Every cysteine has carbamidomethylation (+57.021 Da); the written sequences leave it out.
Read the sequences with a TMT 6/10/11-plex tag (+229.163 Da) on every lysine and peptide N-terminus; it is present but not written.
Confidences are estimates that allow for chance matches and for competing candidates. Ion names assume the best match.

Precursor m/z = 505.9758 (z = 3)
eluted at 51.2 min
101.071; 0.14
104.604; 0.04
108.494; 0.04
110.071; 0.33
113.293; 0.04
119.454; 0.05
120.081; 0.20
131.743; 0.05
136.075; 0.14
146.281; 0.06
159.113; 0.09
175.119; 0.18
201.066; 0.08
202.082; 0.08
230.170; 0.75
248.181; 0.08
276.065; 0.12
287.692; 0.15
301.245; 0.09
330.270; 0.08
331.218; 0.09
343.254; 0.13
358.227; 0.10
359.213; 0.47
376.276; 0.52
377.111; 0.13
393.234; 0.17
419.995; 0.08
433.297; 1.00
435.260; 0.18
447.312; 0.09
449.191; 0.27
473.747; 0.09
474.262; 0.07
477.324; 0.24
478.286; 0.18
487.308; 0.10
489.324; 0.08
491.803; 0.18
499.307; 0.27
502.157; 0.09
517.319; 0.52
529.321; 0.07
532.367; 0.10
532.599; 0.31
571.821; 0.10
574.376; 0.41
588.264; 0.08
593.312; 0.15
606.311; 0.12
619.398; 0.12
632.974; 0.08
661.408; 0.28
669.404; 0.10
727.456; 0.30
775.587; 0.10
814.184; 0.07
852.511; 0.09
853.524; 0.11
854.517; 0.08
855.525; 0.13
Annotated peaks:
m/z 376.276: y(1)
m/z 477.324: y(2)
m/z 574.376: y(3)
m/z 287.692: y(3)++
m/z 661.408: y(4)
m/z 517.319: b(3)
m/z 727.456: b(5)
m/z 499.307: b(3)-H2O
m/z 301.245: a(1)
m/z 489.324: a(3)
m/z 101.071: immonium Q
m/z 230.170: intact tag
Sequence: VTSPLQSPTK
Est. probability: 0.99
Alternative assignments: none
Modifications: only the fixed ones | Formula: C62[13C]8H120N14[15N]2O20 | Mass error: -1.2 ppm | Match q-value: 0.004 | Protein match: Pleckstrin homology domain containing A7 (PLEKHA5, A0ABI7XND1) | Organism: Felis catus

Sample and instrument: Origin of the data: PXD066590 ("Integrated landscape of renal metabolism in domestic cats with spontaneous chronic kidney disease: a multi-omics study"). Sample: Felis catus. Proteins were subjected to digestion with trypsin. Run on Orbitrap Fusion Lumos.